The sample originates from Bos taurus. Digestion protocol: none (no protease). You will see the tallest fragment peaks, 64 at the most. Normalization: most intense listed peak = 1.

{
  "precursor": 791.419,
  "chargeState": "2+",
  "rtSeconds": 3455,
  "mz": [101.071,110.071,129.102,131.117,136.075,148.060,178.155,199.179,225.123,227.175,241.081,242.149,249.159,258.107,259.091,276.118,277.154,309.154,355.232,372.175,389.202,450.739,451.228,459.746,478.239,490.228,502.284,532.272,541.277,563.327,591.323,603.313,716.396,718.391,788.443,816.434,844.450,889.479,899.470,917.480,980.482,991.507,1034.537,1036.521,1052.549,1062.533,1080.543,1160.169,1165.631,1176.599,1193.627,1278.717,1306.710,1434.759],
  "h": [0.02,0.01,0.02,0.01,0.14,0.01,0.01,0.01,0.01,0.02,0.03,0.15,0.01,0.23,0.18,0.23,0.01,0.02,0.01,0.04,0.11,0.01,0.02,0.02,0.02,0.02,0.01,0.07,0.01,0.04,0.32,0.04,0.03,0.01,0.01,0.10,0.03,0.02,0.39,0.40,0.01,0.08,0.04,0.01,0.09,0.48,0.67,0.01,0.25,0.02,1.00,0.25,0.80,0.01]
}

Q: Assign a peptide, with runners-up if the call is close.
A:
* RGTYLPQTYIIQE, 0.99

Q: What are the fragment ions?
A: y1 = 148.060 | y2 = 276.118 | y3 = 389.202 | y4 = 502.284 | y8 = 991.507 | b4 = 478.239 | b5 = 591.323 | b7 = 816.434 | b8 = 917.480 | b9 = 1080.543 | b10 = 1193.627 | b11 = 1306.710 | b12 = 1434.759 | y2-18 = 258.107 | y2-17 = 259.091 | y3-17 = 372.175 | b8-18 = 899.470 | b9-18 = 1062.533 | b10-17 = 1176.599 | a5 = 563.327 | a7 = 788.443 | a8 = 889.479 | a9 = 1052.549 | a10 = 1165.631 | a11 = 1278.717 | internal II-28 = 199.179 | internal II = 227.175 | internal IQ = 242.149 | internal YL-28 = 249.159 | internal YL = 277.154 | internal IIQ = 355.232 | internal PQTY = 490.228 | internal PQTYI = 603.313 | internal PQTYII = 716.396 | Imm-Q = 101.071 | Imm-Y = 136.075